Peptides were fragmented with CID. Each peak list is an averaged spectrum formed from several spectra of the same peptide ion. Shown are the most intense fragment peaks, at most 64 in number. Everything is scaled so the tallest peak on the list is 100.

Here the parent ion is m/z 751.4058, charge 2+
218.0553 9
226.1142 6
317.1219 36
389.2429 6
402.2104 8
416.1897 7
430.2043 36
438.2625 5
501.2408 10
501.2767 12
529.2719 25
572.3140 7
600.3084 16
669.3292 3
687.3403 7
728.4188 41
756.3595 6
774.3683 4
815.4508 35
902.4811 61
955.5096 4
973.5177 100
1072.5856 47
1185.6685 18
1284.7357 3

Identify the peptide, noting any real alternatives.
GC(+57.02)VLVASSPEILTR (0.99)

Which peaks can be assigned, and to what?
| m/z | ion |
|---|---|
| 389.2429 | y3+ |
| 728.4188 | y6+ |
| 815.4508 | y7+ |
| 902.4811 | y8+ |
| 973.5177 | y9+ |
| 1072.5856 | y10+ |
| 1185.6685 | y11+ |
| 1284.7357 | y12+ |
| 218.0553 | b2+ |
| 317.1219 | b3+ |
| 430.2043 | b4+ |
| 529.2719 | b5+ |
| 600.3084 | b6+ |
| 687.3403 | b7+ |
| 774.3683 | b8+ |
| 955.5096 | y9-H2O+ |
| 669.3292 | b7-H2O+ |
| 756.3595 | b8-H2O+ |
| 402.2104 | a4+ |
| 501.2767 | a5+ |
| 572.3140 | a6+ |

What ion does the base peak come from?
m/z 973.5177 is identified as y9+, representing the last 9 residues (ASSPEILTR), charge 1+.

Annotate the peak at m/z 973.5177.
m/z 973.5177, ion y9+, the last 9 residues (ASSPEILTR), charge 1+.

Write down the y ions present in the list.
y3, y6, y7, y8, y9, y10, y11 and y12.

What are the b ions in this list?
b2, b3, b4, b5, b6, b7 and b8.